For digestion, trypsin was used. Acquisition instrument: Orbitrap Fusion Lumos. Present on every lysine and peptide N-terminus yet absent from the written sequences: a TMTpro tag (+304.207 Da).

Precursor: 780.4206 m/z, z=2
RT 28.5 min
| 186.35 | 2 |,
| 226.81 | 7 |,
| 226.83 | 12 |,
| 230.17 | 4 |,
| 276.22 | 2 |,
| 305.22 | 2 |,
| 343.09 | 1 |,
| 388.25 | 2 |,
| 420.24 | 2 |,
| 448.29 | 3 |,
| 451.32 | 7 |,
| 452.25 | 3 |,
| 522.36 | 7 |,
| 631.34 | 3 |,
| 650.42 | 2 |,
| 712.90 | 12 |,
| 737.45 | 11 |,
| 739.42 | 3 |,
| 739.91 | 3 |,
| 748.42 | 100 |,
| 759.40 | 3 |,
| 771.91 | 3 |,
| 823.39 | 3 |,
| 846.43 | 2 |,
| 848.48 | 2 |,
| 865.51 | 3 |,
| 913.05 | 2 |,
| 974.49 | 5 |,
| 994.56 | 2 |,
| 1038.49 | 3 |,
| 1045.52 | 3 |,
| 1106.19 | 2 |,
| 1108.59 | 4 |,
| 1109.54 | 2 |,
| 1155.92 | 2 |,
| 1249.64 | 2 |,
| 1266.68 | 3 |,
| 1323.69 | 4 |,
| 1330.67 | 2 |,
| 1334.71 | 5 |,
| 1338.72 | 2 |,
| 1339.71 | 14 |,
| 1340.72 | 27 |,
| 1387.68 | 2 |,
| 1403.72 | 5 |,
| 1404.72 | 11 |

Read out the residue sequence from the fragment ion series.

With m/z 780.4206 and charge 2+, the precursor has a neutral mass of 1558.827 Da.

The y series is read from the C-terminus and starts from water plus a proton (19.018):
y1 451.32: +432.30 = K(+304.21)
y2 522.36: +71.04 = A
y3 650.42: +128.06 = Q
y4 737.45: +87.03 = S
y5 865.51: +128.06 = Q
y6 994.56: +129.05 = E
y7 1108.59: +114.03 = N
The gap from the last y ion to the whole peptide (MH+) is 451.24, which corresponds to M(+15.99) with the terminal +304.21

b ladder as read from the N-terminus, with a proton (1.007) as the base:
b1 452.25: +451.24 = M(+15.99) with the terminal +304.21
b? 823.39: +371.14 = a gap that this step does not resolve
b? 1038.49: +215.10 = perhaps N + T, or Q + S (order unknown)
b? 1109.54: +71.05 = A
Spacing between the final b ion and MH+ minus water: 432.28 = K(+304.21)

Sequence matched: M[Oxidation]NEQSQAK (theoretical mass 1558.827 Da).

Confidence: very high, 99%
Peak assignments: whole tag 305.22; y1 451.32; b1 452.25; y2 522.36; b3-CH4SO 631.34; y3 650.42; y4 737.45; precursor-CH4SO 2+ 748.42; b4-CH4SO 759.40; precursor-NH3 2+ 771.91; b4 823.39; b5-CH4SO 846.43; y5-NH3 848.48; y5 865.51; b6-CH4SO 974.49; y6 994.56; b6 1038.49; b7-CH4SO 1045.52; y7 1108.59; b7 1109.54